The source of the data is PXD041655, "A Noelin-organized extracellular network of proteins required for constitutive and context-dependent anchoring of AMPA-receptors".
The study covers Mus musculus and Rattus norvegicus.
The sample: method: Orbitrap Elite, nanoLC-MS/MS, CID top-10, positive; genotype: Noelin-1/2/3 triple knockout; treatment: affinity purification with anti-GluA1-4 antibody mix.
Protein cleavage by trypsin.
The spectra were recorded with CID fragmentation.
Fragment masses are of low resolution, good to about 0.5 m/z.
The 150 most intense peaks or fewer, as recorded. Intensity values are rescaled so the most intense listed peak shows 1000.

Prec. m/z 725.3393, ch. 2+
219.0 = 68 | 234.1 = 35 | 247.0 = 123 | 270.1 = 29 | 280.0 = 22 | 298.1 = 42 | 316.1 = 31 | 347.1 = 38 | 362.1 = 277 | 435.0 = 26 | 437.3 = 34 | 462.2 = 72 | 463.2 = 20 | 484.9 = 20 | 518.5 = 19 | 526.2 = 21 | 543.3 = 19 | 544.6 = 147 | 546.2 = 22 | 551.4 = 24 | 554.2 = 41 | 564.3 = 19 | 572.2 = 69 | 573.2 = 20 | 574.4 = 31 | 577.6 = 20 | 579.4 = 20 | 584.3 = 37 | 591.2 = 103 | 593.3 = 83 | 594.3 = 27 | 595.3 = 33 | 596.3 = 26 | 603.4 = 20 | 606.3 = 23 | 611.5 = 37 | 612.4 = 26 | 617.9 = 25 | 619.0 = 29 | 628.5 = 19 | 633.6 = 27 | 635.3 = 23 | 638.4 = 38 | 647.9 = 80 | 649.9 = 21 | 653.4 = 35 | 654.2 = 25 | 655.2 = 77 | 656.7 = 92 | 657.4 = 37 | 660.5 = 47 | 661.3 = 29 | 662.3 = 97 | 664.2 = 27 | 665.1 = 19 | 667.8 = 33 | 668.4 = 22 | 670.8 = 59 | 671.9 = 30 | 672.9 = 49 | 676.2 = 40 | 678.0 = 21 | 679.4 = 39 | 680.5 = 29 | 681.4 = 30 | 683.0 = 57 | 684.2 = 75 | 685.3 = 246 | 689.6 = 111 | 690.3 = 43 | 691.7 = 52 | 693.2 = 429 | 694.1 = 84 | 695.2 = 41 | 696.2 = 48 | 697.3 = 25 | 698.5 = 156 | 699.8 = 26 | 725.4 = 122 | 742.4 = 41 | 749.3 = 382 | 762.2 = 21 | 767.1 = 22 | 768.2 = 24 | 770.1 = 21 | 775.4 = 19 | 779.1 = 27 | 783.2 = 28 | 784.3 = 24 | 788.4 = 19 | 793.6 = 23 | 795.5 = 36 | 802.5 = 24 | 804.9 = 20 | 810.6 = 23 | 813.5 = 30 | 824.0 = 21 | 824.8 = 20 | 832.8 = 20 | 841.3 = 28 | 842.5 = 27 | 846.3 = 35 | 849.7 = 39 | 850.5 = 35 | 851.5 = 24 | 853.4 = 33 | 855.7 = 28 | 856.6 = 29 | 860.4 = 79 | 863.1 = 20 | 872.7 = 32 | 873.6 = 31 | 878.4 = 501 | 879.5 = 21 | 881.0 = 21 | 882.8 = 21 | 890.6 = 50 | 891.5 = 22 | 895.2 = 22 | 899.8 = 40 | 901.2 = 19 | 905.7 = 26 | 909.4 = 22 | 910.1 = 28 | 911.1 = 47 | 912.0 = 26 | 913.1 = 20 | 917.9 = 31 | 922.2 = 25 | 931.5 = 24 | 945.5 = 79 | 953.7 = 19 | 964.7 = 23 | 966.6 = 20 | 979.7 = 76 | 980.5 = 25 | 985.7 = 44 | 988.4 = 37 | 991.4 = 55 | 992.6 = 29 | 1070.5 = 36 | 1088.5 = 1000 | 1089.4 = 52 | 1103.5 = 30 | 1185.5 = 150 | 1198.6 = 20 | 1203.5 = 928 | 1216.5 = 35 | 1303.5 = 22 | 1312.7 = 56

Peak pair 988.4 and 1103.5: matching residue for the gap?
The distance between the peaks is 115.1, which fits the residue mass of aspartate (D), 115.0.

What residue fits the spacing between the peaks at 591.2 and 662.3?
With a residue mass of 71.0, alanine (A) matches the gap of 71.1.

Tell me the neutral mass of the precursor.
Take the m/z, subtract 1.00728, multiply what remains by 2, and you get 1448.664 Da.

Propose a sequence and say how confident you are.
M[Oxidation]VS[Formyl]PIESAEDLSK
P(correct): 90%
Runners-up: none

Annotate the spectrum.
1088.5 is y10, 1203.5 is y11, 878.4 is y8, 749.3 is y7, 362.1 is b3, 1185.5 is y11-H2O, 544.6 is y10^2+, 247.0 is b2, 591.2 is y5, 662.3 is y6, 593.3 is y11-H2O^2+, 462.2 is y4, 572.2 is b5, 219.0 is a2, 1089.4 is y10 M+1, 554.2 is b5-H2O, 347.1 is y3, 988.4 is b9, 1070.5 is y10-H2O, 1216.5 is b11, 234.1 is y2, 1103.5 is b10, 1303.5 is b12, 879.5 is y8 M+1, 463.2 is y4 M+1

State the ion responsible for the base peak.
The peak at m/z 1088.5 is the ion y10, which here means the last 10 residues (PIESAEDLSK), charge 1+.

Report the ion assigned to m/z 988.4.
The ion at m/z 988.4 is b9, corresponding to the first 9 residues (MVSPIESAE), charge 1+.

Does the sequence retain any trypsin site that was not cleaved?
None.